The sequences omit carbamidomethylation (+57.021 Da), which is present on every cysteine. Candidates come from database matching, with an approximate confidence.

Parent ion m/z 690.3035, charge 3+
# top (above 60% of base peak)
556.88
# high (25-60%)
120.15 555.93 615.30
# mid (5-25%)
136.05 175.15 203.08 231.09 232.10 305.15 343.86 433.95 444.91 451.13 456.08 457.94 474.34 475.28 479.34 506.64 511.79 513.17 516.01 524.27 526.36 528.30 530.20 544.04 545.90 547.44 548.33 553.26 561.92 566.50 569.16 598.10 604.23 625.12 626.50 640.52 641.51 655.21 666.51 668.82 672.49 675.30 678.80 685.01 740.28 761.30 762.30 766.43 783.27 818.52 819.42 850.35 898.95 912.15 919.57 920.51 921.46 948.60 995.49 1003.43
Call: TGHTEEAGYGFTGSAEQNGR
Assignment confidence: 99%
Other possibilities: none
Modified residues: none | Monoisotopic mass: 2067.8882 Da | Matched intensity: 23% | Backbone bonds with an ion: 10 of 19 | Order not shown by the fragments: T1-E5, Y9-G10, F11-T12, S14-E16, Q17-N18
Fragment annotation: 175.15 is y1 | 232.10 is y2 | 474.34 is y4 | 761.30 is y7 | 818.52 is y8 | 672.49 is y13(2+) | 526.36 is b5 | 655.21 is b6 | 783.27 is b8 | 1003.43 is b10 | 626.50 is b12(2+) | 456.08 is y4-H2O | 120.15 is imm(F) | 136.05 is imm(Y)

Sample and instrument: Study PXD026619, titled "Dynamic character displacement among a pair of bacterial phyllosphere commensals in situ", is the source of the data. Species listed for the study: Rhizobium sp. Leaf68 and Sphingomonas sp. Leaf257. Two leaf commensal bacteria, Sphingomonas Leaf257 and Rhizobium Leaf68, were recovered from Arabidopsis phyllosphere after mono- or co-colonization and their proteomes compared. Growth on agar served as a reference to in planta conditions. The aim was to test whether co-occurrence shifts proteome allocation. Cleavage enzyme: trypsin. Instrument = Orbitrap Fusion; fragmentation = HCD. Fragments were measured at unit resolution, so match them within 0.5 m/z.